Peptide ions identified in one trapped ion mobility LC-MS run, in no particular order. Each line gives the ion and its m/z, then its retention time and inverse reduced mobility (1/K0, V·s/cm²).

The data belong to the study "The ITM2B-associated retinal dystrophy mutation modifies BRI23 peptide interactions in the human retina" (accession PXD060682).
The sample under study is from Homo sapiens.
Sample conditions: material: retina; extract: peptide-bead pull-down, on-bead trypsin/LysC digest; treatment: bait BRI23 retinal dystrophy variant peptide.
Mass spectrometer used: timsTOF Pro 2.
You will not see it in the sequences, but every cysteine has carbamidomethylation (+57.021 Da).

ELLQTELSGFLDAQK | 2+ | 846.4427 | 41.3 min | 1.101
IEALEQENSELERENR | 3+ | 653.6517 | 17.2 min | 0.890
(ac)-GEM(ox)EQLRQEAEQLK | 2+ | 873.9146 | 33.8 min | 1.138
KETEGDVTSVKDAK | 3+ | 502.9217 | 6.3 min | 0.794
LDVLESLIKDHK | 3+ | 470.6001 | 33.6 min | 0.768
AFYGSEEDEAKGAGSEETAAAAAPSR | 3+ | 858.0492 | 15.9 min | 1.135
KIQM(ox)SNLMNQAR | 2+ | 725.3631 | 11.6 min | 0.995
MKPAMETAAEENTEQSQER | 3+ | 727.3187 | 11.4 min | 0.894
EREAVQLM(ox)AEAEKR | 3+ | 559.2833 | 18.9 min | 0.846
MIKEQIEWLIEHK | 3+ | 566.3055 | 36.2 min | 0.838
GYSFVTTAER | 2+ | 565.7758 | 19.9 min | 0.894
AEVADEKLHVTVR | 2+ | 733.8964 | 13.9 min | 1.035
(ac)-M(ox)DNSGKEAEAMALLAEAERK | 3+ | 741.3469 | 37.8 min | 1.022
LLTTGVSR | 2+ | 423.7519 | 11.9 min | 0.770
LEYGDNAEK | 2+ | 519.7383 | 8.5 min | 0.836
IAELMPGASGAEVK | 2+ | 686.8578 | 22.2 min | 0.993
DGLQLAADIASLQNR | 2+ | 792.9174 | 39.8 min | 1.078
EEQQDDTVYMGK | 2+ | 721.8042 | 12.5 min | 0.973
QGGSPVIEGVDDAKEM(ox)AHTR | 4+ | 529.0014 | 24.8 min | 0.855
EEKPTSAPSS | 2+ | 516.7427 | 5.1 min | 0.796
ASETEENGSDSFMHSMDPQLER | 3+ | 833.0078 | 26.7 min | 0.948
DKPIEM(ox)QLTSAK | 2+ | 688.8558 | 18.2 min | 1.014
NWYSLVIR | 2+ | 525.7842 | 35.9 min | 0.846
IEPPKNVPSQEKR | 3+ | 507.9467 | 9.0 min | 0.812
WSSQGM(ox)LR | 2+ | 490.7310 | 11.4 min | 0.815
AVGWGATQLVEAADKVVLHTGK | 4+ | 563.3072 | 41.3 min | 0.837
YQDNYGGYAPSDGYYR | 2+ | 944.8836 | 20.9 min | 1.132
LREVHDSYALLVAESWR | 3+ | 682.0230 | 33.8 min | 0.988
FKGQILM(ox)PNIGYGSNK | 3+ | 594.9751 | 29.8 min | 0.838
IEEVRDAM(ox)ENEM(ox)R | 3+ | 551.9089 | 18.4 min | 0.780
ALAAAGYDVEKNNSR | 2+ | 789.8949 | 12.6 min | 1.124
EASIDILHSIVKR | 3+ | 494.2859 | 30.9 min | 0.790
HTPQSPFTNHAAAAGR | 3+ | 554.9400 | 10.2 min | 0.860
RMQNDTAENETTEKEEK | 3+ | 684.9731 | 5.4 min | 0.908
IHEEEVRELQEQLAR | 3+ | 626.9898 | 25.4 min | 0.892
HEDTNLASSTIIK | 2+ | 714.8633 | 16.4 min | 1.004
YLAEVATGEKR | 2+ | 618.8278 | 11.4 min | 0.943
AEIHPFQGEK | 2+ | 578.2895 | 11.7 min | 0.914
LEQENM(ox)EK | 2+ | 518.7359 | 5.3 min | 0.812
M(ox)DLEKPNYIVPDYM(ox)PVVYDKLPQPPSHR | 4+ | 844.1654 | 36.8 min | 1.022
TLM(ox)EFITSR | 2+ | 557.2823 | 34.3 min | 0.868
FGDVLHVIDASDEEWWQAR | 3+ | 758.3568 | 40.4 min | 0.921
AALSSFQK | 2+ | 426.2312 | 13.0 min | 0.768
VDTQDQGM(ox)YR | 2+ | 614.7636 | 9.9 min | 0.909
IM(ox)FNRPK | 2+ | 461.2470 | 12.3 min | 0.815
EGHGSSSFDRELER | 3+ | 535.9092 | 11.1 min | 0.819
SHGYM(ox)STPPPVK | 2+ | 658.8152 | 12.0 min | 0.941
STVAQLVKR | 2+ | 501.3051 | 12.7 min | 0.866
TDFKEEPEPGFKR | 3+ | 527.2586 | 12.9 min | 0.803
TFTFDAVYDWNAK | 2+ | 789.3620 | 37.9 min | 1.045
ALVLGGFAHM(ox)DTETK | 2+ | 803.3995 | 30.4 min | 1.138
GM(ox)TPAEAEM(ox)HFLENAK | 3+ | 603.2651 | 33.7 min | 0.876
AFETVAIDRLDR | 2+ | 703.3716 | 25.9 min | 1.052
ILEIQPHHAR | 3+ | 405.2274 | 10.3 min | 0.754
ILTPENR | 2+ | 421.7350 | 10.0 min | 0.775
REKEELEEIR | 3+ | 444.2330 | 9.8 min | 0.805
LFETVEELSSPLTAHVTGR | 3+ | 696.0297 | 36.8 min | 0.929
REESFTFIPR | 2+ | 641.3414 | 25.8 min | 0.954
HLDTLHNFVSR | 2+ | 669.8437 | 17.1 min | 1.006
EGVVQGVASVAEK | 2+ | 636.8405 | 20.2 min | 0.916
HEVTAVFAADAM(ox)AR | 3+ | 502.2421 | 24.7 min | 0.839
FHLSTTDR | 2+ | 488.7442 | 11.8 min | 0.839
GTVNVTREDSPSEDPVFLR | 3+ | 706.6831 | 25.6 min | 0.898
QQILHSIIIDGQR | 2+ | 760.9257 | 26.4 min | 1.058
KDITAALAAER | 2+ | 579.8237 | 16.6 min | 0.914
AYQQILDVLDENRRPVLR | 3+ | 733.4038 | 34.7 min | 0.946
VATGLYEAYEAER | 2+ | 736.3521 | 24.7 min | 1.033
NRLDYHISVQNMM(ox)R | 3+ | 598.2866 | 26.3 min | 0.852
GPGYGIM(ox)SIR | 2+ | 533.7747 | 26.9 min | 0.868